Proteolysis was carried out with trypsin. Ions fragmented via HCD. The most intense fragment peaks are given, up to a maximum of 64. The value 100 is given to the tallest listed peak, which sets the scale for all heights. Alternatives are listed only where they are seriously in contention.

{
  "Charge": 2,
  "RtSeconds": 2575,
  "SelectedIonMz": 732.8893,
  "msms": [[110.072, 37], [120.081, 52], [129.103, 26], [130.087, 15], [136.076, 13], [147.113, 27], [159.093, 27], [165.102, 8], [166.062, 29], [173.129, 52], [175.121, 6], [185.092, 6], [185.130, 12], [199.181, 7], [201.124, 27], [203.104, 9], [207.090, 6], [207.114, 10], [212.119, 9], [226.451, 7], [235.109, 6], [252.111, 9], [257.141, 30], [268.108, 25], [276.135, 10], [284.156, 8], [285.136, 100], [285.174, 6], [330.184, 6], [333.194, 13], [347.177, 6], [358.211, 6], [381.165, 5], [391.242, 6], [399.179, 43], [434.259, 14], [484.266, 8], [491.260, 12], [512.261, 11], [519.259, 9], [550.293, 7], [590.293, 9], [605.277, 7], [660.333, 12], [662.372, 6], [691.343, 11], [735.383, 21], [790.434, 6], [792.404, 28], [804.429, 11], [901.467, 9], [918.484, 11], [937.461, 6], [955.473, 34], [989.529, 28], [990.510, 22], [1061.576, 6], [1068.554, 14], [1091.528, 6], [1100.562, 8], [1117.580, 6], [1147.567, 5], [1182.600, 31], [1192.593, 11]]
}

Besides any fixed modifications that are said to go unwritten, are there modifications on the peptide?
No, there is none to report.

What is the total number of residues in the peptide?
Length: 13 residues.

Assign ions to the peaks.
147.113  y1 +K
434.259  y4 +SSL
662.372  y6 +DI
790.434  y7 +Q
918.484  y8 +Q
989.529  y9 +A
1117.580  y10 +Q
201.124  b2 +LS
129.103  y1-H2O
130.087  y1-NH3
901.467  y8-NH3
1100.562  y10-NH3
550.293  y10-H2O 2+
330.184  b3-H2O
173.129  a2
120.081  F immonium

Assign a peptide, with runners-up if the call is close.
LSFQAQQDISSLK
Match confidence: secure
Probably co-isolated: FHNIYGPFGTWK (2+), giving b2 285.136, y2 333.194, b3 399.179, y4 491.260, b4 512.261, y6 735.383, y7 792.404, y8 955.473, y9 1068.554, y10 1182.600